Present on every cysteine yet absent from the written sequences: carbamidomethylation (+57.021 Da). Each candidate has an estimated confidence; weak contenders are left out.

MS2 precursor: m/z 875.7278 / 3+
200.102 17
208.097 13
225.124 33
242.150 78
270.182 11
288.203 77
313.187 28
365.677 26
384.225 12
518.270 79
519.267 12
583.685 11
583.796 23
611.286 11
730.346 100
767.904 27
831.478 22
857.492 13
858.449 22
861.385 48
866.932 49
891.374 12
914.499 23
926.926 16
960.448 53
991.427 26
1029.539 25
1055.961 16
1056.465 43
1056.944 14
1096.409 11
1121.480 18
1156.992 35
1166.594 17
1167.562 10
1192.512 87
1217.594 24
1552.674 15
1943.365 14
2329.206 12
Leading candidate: LQAAMEEAQGQGGDSGIVMPDGSQAR and a sodium ion in place of a proton (+21.982 Da), position not fixed by the fragments [40%]; else none of these [60%]
Neutral mass: 2624.162 Da
Interpreted peaks: 200.102 = int QA; 225.124 = b(2)-NH3; 242.150 = b(2); 270.182 = int GIV; 313.187 = b(3); 365.677 = y(7)++; 384.225 = b(4); 518.270 = y(5); 730.346 = y(7); 861.385 = y(8); 926.926 = y(19)++; 960.448 = y(9); 991.427 = y(20)++; 1055.961 = y(21)++; 1121.480 = y(22)++; 1156.992 = y(23)++; 1192.512 = y(24)++; 1217.594 = y(12)

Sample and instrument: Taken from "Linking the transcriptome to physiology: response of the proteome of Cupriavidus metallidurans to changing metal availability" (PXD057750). Material from Cupriavidus metallidurans CH34 was analysed. Experimental condition: medium: Tris-buffered mineral salt medium with sodium gluconate. Digested with trypsin. These are HCD spectra acquired on Orbitrap Exploris 480.